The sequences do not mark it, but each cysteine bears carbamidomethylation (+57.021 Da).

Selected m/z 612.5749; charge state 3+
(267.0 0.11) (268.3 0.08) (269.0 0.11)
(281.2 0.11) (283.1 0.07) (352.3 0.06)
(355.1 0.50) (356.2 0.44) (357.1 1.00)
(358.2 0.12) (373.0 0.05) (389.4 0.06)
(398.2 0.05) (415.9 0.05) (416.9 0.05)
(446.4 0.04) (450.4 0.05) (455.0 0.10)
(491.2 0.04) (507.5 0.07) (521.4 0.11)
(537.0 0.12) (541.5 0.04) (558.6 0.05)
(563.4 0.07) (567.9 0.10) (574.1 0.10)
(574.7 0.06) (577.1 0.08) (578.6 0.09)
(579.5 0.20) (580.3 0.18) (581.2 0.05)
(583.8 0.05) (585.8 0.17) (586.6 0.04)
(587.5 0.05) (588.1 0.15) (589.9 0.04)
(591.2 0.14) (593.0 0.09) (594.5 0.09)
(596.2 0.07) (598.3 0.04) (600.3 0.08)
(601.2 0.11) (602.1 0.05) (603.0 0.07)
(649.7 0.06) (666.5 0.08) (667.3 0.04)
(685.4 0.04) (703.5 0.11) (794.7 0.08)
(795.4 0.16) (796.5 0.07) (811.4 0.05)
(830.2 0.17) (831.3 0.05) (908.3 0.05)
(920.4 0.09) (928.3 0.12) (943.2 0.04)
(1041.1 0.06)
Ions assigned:
269.0,y4^2+
666.5,y5
795.4,y6
398.2,y6^2+
908.3,y7
455.0,y7^2+
588.1,y9^2+
491.2,b4
928.3,b8
521.4,b9^2+
585.8,b10^2+
830.2,b8-98
601.2,b11-98^2+
537.0,y4 or b10-98^2+
831.3,b8-98 iso1
Ranked matches: {"DVEM[Oxidation]GNS[Phospho]VIEENEM[Oxidation]K": "secure"}
Modified residues: oxidation on M4, phosphorylation on S7 and oxidation on M14
Calculated mass: 1834.7002 Da
Explained intensity: 23%
Cleavages seen: 6 of 14
From protein: Excitatory amino acid transporter 1 (Slc1a3, P56564)
Protein's organism: Mus musculus
Observed mass: 1834.703 Da
Stretches of unproven order: D1-M4, G5-N6, S7-V8, N12-K15

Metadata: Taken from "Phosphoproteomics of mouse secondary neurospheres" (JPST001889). Sample source (organism): Mus musculus. The digest was prepared with trypsin. The measurements were made on LTQ Orbitrap. Low-resolution MS/MS; allow 0.5 m/z on fragment masses.